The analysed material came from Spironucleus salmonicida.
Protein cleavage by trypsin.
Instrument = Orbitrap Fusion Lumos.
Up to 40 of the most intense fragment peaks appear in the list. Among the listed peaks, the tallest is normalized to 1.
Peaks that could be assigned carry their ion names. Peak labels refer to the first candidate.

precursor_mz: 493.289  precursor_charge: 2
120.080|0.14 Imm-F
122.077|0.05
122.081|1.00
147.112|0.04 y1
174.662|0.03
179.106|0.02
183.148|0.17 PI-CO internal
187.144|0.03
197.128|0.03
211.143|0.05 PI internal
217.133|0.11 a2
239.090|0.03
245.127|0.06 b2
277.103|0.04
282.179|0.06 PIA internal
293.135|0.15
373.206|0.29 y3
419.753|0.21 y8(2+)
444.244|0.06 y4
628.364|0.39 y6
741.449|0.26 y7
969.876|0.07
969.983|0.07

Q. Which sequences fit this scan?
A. FPIALAPEK - 99%